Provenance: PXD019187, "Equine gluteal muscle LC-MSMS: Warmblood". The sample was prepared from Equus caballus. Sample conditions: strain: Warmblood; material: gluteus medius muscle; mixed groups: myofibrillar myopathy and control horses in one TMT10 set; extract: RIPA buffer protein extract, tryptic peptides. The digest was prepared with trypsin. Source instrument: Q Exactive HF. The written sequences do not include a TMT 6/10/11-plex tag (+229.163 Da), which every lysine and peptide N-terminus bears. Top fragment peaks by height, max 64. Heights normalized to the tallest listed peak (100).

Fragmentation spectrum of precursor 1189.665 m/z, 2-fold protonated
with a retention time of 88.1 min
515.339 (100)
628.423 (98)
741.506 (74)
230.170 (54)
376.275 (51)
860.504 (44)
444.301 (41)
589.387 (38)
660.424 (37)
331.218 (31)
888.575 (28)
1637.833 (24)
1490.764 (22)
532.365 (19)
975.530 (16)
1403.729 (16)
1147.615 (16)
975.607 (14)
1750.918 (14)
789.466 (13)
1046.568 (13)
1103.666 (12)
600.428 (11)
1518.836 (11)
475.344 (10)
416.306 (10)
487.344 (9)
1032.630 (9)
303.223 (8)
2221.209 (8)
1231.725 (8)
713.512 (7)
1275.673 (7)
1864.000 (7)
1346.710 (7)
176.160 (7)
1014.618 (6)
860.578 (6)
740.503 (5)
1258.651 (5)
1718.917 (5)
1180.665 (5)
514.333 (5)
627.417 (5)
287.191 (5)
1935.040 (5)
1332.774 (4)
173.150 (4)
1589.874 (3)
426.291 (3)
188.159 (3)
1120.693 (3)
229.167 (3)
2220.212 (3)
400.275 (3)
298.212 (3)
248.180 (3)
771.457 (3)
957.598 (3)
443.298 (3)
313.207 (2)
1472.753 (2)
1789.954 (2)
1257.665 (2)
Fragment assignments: 230.17 intact tag, 298.21 LAL internal, 303.22 a1, 331.22 b1, 376.28 y1, 416.31 a2, 426.29 b2-H2O, 444.30 b2, 475.34 y2, 487.34 a3, 515.34 b3, 532.37 y3, 589.39 y4, 600.43 a4, 628.42 b4, 660.42 y5, 713.51 a5, 741.51 b5, 771.46 y6-H2O, 789.47 y6, 860.50 y7, 860.58 a6, 888.58 b6, 957.60 b7-H2O, 975.53 y8, 975.61 b7, 1014.62 b8-H2O, 1032.63 b8, 1046.57 y9, 1103.67 b9, 1147.62 y10, 1180.67 prec-H2O^2+, 1231.73 b10, 1257.67 y11-H2O, 1258.65 y11-NH3, 1275.67 y11, 1332.77 b11, 1346.71 y12, 1403.73 y13, 1472.75 y14-H2O, 1490.76 y14, 1518.84 b13, 1589.87 b14, 1637.83 y15, 1718.92 b15, 1750.92 y16, 1789.95 b16, 1864.00 y17, 1935.04 y18
Ranked matches:
* TLALLFSGAQTADAEAGGVK [99%]
Modified residues: only the fixed ones
Explained intensity: 94%
Backbone bonds with an ion: 19 of 19